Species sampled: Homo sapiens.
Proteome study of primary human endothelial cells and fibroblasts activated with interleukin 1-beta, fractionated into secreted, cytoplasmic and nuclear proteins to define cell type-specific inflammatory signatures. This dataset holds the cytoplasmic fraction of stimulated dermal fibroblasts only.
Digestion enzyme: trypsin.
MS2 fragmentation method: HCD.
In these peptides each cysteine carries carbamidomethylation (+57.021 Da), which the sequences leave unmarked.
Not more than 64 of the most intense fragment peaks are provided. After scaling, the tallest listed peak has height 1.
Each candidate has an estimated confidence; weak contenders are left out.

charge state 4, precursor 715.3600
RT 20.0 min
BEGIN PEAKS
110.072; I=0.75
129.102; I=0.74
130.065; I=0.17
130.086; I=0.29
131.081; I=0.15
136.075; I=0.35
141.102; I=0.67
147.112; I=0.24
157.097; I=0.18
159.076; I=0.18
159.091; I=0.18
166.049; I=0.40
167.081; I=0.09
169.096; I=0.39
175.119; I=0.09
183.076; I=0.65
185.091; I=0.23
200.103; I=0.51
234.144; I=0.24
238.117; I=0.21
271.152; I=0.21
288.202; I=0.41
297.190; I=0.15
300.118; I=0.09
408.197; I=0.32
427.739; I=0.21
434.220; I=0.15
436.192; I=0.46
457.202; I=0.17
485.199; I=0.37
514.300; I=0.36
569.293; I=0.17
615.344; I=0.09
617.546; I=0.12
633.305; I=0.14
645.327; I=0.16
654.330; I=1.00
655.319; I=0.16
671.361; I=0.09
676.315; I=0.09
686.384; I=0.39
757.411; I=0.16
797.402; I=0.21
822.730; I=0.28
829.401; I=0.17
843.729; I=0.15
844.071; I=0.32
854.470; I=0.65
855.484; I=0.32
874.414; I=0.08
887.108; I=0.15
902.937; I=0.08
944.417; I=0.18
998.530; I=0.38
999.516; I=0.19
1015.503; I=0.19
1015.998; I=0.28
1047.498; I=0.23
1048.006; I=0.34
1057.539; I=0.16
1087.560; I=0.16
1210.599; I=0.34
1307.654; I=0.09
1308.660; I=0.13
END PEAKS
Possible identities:
* AQPSDNAPAKGNKSPSPPDGSPAATPEIR picked at isotope +1 0.90
Modified residues: none; Formula: C120H193N37O44; Calculated monoisotopic mass: 2856.4002 Da; Bonds covered: 12 of 28; Source protein: Myc box-dependent-interacting protein 1 (BIN1, O00499); Location: 283-311; Organism: Homo sapiens; Precursor neutral mass: 2857.411 Da (M+1 peak); Order not shown by the fragments: A1-Q2, P3-A7, P8-S16, P18-D19, G20-S21, P26-E27
Annotation: 175.119 -> y(1)+ | 288.202 -> y(2)+ | 514.300 -> y(4)+ | 615.344 -> y(5)+ | 686.384 -> y(6)+ | 757.411 -> y(7)+ | 854.470 -> y(8)+ | 427.739 -> y(8)++ | 998.530 -> y(10)+ | 1210.599 -> y(12)+ | 1307.654 -> y(13)+ | 654.330 -> y(13)++ | 1087.560 -> y(22)++ | 200.103 -> b(2)+ | 645.327 -> y(13)-H2O++ | 183.076 -> b(2)-NH3+ | 297.190 -> internal PAK | 300.118 -> internal PSD | 485.199 -> internal PSDNA | 1308.660 -> y(13)+ isotope